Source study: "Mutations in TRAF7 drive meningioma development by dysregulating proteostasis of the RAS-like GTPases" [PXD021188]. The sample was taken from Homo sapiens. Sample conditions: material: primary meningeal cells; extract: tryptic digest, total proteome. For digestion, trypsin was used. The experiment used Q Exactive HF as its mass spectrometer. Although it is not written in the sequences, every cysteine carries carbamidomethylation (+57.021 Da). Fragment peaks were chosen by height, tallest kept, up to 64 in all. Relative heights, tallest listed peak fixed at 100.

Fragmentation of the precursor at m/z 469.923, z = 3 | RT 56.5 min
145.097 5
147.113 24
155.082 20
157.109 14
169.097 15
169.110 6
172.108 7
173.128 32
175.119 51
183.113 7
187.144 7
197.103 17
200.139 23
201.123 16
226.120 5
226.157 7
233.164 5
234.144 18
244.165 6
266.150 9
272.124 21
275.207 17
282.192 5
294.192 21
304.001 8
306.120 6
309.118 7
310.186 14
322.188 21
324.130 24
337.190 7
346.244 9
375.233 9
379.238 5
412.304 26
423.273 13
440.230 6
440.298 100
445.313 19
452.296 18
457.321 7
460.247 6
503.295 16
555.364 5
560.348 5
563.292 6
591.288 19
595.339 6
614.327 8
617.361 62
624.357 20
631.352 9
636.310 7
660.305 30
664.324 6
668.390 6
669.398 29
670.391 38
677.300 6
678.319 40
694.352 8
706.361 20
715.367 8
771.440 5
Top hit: GEHPGLSIGDVAKK (confidence 99%)
Bonds covered: 8 of 13
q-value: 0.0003
Measured neutral mass: 1406.747 Da
Labelled peaks: y1 at 147.113, internal GDV at 272.124, y2 at 275.207, b3-H2O at 306.120, b3 at 324.130, y3 at 346.244, y4 at 445.313, a6 at 563.292, b6 at 591.288, y6 at 617.361, b7-H2O at 660.305, b7 at 678.319